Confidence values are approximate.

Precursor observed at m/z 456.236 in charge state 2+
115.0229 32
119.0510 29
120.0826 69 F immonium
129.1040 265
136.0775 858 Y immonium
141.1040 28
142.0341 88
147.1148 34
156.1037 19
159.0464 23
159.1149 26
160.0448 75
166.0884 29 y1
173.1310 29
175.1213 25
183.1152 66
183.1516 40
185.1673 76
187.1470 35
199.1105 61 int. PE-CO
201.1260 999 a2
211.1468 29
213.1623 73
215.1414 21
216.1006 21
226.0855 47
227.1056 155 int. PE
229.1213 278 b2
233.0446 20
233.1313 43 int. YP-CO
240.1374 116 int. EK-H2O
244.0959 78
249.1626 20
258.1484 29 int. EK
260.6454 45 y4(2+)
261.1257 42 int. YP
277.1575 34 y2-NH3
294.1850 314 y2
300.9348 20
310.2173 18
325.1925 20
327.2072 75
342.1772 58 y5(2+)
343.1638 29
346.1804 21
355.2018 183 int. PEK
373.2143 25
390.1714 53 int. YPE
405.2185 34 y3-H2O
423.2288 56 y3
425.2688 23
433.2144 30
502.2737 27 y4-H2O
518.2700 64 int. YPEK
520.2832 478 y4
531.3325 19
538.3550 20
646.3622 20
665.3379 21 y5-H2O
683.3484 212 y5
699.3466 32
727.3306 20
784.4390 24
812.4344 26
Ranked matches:
- DLYPEKF: almost certain
Calculated monoisotopic mass: 910.4436 Da; Intensity explained: 72%; Bonds covered: 5 of 6; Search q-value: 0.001; Protein match: YopX protein domain-containing protein (RAK27_17645, A0AAW9KEC1); Species: Carnobacterium maltaromaticum; Measured neutral mass: 910.457 Da

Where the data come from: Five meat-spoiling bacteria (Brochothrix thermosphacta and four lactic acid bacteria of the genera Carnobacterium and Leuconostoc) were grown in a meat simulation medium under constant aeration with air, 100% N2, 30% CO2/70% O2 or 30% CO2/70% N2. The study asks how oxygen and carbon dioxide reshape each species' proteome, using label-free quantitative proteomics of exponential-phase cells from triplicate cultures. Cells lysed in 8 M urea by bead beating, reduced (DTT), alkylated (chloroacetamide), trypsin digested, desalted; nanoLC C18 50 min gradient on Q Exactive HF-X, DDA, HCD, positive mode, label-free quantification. Sample conditions: material: bacterial cells; medium: meat simulation medium; time: exponential growth phase. Protein cleavage by trypsin. Acquisition details: instrument Q Exactive HF-X, fragmentation HCD.